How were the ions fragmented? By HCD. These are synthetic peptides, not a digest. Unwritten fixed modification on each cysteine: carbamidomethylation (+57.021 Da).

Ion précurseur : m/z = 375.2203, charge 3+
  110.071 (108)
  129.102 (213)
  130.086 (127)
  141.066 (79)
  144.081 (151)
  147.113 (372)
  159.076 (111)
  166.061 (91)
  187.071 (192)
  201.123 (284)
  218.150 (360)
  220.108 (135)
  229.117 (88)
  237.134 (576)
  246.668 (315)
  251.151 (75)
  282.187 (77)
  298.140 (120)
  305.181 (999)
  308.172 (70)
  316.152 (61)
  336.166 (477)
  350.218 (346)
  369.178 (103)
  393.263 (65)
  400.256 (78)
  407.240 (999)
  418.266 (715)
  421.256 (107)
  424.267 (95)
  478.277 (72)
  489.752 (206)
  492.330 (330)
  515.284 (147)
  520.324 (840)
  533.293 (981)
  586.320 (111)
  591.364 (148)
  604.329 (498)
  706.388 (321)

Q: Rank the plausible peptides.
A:
#1 VHLGIADLSAK - 0.99

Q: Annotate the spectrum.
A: {"immonium H": 110.071, "y1-H2O+": 129.102, "y1-NH3+": 130.086, "internal-SA-H2O": 141.066, "y1+": 147.113, "internal-SA": 159.076, "internal-AD": 187.071, "y2-NH3+": 201.123, "y2+": 218.150, "internal-DL": 229.117, "b2+": 237.134, "internal-HL": 251.151, "internal-DLS-H2O": 298.140, "y3+": 305.181, "internal-HLG": 308.172, "internal-DLS": 316.152, "b3+": 350.218, "y4-H2O+": 400.256, "b4+": 407.240, "y4+": 418.266, "internal-HLGI": 421.256, "a5+": 492.330, "y5-H2O+": 515.284, "b5+": 520.324, "y5+": 533.293, "y6-H2O+": 586.320, "b6+": 591.364, "y6+": 604.329, "b7+": 706.388}

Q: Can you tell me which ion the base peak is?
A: mz=407.240; ion=b4+; description=the first 4 residues (VHLG), charge 1+

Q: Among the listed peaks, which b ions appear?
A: b2, b3, b4, b5, b6 and b7.